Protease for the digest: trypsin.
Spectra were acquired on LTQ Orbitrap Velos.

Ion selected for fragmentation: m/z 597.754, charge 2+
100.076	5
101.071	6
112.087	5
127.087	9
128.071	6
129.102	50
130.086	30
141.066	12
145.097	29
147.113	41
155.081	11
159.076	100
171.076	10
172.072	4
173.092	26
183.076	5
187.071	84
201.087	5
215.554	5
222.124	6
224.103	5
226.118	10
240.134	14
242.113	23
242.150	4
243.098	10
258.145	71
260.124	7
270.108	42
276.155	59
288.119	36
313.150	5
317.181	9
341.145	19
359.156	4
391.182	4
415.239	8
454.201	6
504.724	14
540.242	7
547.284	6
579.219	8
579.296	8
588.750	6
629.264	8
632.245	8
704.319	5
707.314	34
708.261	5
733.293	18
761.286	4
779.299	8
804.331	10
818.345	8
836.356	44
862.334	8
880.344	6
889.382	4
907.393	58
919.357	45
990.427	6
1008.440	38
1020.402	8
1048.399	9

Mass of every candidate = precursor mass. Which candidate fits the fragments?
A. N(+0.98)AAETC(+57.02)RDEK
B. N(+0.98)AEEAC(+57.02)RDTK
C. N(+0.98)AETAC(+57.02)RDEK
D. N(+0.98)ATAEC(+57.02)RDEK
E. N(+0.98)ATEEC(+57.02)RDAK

D, N(+0.98)ATAEC(+57.02)RDEK.

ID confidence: very strong, 99%
Annotated peaks:
  159.076 a2
  187.071 b2
  258.145 y2-H2O
  276.155 y2
  907.393 y7
  129.102 y1-H2O
  919.357 b8
  836.356 y6
  270.108 b3-H2O
  147.113 y1
  1008.440 y8
  288.119 b3
  707.314 y5
  130.086 y1-NH3
  145.097 internal AT-CO
  173.092 internal AT
  341.145 b4-H2O
  504.724 y8++
  155.081 internal AT-H2O
  804.331 b7
  1048.399 b9
  1020.402 a9
  818.345 y6-H2O
  540.242 y9++
  260.124 a3
  990.427 y8-H2O
  454.201 y7++
  547.284 y4
  588.750 prec-H2O++
  183.076 internal AE-H2O
  112.087 imm R-NH3
  201.087 internal AE
  889.382 y7-H2O
  391.182 y3
  359.156 b4